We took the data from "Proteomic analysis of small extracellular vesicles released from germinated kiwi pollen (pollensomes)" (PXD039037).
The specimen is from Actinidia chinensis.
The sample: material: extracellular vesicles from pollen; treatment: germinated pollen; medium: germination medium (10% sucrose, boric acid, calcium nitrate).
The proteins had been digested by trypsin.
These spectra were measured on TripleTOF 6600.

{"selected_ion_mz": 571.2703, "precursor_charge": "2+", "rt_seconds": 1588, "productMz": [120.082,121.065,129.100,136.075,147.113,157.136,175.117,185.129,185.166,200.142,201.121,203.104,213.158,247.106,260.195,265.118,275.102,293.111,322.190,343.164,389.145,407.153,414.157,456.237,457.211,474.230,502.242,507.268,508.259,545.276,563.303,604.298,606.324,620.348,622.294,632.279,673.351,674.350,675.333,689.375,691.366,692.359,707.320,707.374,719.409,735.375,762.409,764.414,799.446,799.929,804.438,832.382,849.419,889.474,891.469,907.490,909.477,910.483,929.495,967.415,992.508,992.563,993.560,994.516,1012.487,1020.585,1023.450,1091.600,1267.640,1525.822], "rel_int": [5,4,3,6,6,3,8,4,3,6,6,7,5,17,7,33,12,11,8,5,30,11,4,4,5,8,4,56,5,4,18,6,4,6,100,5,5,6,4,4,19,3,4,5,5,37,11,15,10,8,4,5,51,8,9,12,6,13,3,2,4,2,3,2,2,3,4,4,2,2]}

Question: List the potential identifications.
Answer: {"EYNLDGQFR": "99%"}

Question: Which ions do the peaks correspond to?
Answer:
y1: 175.117
y2: 322.190
y4: 507.268
y5: 622.294
y6: 735.375
y7: 849.419
y8: 1012.487
b2: 293.111
b3: 407.153
b8: 967.415
y7-NH3: 832.382
b2-H2O: 275.102
b3-H2O: 389.145
a2: 265.118
imm F: 120.082
imm Y: 136.075

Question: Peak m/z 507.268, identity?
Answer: You are looking at y4 at m/z 507.268, which corresponds to the last 4 residues (GQFR), charge 1+.

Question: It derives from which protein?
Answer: Sucrose synthase (CEY00_Acc15261, A0A2R6QUA0), residues 636 to 644.

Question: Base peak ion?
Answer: That peak, m/z 622.294, is y5: the last 5 residues (DGQFR), charge 1+.

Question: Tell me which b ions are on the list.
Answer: b2, b3 and b8.